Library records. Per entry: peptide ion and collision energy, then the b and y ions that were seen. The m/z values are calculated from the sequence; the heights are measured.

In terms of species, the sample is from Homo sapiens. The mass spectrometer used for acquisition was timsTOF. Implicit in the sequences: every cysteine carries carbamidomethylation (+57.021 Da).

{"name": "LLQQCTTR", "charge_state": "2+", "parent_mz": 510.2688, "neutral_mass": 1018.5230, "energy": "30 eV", "Mz": [793.362, 665.304, 537.245, 355.234, 276.167, 906.446, 483.293, 377.214, 845.419], "height": [9999, 8593, 7387, 4296, 4096, 4016, 3293, 2690, 2008], "label": ["y6", "y5", "y4", "b3", "y2", "y7", "b4", "y3", "b7"]}

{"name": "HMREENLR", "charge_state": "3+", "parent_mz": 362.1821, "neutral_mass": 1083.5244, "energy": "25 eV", "Mz": [408.720, 399.172, 554.250, 474.240, 455.714, 342.150, 269.107, 660.331, 531.289, 288.203, 683.293, 402.246, 797.336], "height": [9999, 8866, 8793, 8295, 7587, 6523, 6098, 5034, 4751, 4397, 4184, 3545, 2057], "label": ["y6 2+", "b6 2+", "b4", "y7 2+", "b7 2+", "b5 2+", "b2", "y5", "y4", "y2", "b5", "y3", "b6"]}

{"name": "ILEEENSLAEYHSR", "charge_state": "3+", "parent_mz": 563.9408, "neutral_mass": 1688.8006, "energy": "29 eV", "Mz": [762.353, 691.316, 732.323, 481.738, 438.222, 538.760, 1205.555, 356.218, 562.273, 603.281, 667.802, 788.866, 1076.512, 928.462, 614.303, 962.469, 815.378, 399.210, 875.437], "height": [9999, 9057, 6586, 5214, 4785, 4707, 3842, 3725, 3686, 3530, 3452, 3215, 3098, 2863, 2783, 2666, 2627, 2353, 1804], "label": ["y6", "y5", "y12 2+", "y8 2+", "y7 2+", "y9 2+", "y10", "b3", "y4", "y10 2+", "y11 2+", "y13 2+", "y9", "b8", "b5", "y8", "b7", "y3", "y7"]}

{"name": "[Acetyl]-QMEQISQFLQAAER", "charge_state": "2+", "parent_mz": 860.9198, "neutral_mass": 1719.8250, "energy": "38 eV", "Mz": [559.218, 375.199, 672.302, 574.294, 1049.537, 834.447, 962.505, 687.378, 1346.641, 759.334, 1034.461, 302.117, 1162.621, 1419.723, 446.236, 887.393, 304.162, 1550.763, 1290.680, 431.159, 1275.604], "height": [9999, 5546, 4658, 4040, 3903, 3664, 3493, 3115, 3081, 2944, 2773, 2705, 2705, 2431, 1849, 1644, 1576, 1540, 1438, 1061, 959], "label": ["b4", "y3", "b5", "y5", "y9", "y7", "y8", "y6", "b11", "b6", "b8", "b2", "y10", "y12", "y4", "b7", "y2", "y13", "y11", "b3", "b10"]}

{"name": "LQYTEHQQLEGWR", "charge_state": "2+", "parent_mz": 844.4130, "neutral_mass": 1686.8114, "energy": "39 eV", "Mz": [1446.676, 788.405, 772.362, 660.346, 418.220, 1053.522, 547.262, 506.261, 635.304, 1182.565, 1327.628, 361.198, 1283.613, 916.464, 405.213, 900.421], "height": [9999, 9164, 7397, 7084, 6772, 6664, 6562, 6249, 5937, 5834, 5624, 5102, 4270, 4062, 3020, 2812], "label": ["y11", "y6", "b6", "y5", "y3", "y8", "y4", "b4", "b5", "y9", "b11", "y2", "y10", "y7", "b3", "b7"]}